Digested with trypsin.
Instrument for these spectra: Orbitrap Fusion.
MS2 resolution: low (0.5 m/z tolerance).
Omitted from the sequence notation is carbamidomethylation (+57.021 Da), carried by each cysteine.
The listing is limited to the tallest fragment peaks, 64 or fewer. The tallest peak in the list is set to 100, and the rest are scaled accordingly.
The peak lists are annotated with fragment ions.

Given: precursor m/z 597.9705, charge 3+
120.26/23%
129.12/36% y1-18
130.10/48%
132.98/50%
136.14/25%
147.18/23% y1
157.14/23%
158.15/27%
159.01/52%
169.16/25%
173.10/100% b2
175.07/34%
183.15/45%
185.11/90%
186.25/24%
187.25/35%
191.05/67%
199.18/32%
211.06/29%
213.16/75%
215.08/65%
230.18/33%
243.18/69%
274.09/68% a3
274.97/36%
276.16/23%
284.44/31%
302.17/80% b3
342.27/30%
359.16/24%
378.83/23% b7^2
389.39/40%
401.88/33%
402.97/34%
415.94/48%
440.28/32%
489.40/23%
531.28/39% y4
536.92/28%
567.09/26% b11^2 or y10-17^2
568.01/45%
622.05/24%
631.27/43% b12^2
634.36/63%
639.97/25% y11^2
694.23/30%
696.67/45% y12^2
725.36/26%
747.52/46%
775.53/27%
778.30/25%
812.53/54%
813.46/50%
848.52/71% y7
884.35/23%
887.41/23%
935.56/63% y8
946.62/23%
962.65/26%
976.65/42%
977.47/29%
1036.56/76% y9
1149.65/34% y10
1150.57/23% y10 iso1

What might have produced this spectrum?
GDEVIELTSSTEERVK (high)

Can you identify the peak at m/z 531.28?
Assignment for m/z 531.28: y4, i.e. the last 4 residues (ERVK), charge 1+.

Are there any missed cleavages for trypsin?
Uncut after R14; total 1.

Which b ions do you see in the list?
b2, b3, b7 and b12.

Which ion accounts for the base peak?
The peak at m/z 173.10 is the ion b2, which here means the first 2 residues (GD), charge 1+.